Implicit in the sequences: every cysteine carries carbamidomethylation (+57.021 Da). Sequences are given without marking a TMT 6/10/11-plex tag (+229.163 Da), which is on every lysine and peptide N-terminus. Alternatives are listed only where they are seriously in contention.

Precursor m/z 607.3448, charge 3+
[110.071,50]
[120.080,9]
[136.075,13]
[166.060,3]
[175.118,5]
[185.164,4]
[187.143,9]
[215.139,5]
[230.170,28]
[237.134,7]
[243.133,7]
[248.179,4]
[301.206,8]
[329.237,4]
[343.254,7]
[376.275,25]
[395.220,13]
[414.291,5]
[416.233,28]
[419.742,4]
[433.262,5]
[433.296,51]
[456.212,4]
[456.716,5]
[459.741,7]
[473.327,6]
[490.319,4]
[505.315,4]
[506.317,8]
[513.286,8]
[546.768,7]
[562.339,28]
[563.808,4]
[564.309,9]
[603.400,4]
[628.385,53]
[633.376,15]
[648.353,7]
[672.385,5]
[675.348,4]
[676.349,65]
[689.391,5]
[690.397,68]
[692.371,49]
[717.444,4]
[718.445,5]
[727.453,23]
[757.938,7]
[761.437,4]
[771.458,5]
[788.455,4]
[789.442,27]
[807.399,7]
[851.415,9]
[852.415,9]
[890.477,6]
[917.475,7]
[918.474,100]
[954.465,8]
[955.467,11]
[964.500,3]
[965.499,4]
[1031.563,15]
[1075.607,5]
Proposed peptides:
* ADPYIEIVGAEGK (0.99)
Modifications: only the fixed ones
Calculated monoisotopic mass: 1819.0133 Da
Precursor mass error: -0.4 ppm
Bond coverage: 11 of 12
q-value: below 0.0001
Source protein: Deoxynucleoside triphosphate triphosphohydrolase SAMHD1 (SAMHD1, A0ABI8AJ15)
Protein positions: 393-405
Organism: Felis catus
Neutral mass: 1819.013 Da
Order not fixed by the main ion series: I5-E6
Fragment assignments: {"918.474": "b6+", "690.397": "y5+", "676.349": "b4+", "433.296": "y2+", "230.170": "tag ion", "562.339": "y3+", "416.233": "b2+", "376.275": "y1+", "633.376": "y4+", "1031.563": "b7+", "136.075": "Imm-Y", "301.206": "b1+", "513.286": "b3+", "648.353": "a4+", "243.133": "int. IE", "890.477": "a6+", "771.458": "y6-H2O+", "672.385": "y5-H2O+", "215.139": "int. IE-CO"}

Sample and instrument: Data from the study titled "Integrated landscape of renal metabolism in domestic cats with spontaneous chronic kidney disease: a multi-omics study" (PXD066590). Organism(s): Felis catus. Sample details: material: kidney cortex. Protease for the digest: trypsin. Tandem mass spectra were obtained on Orbitrap Fusion Lumos.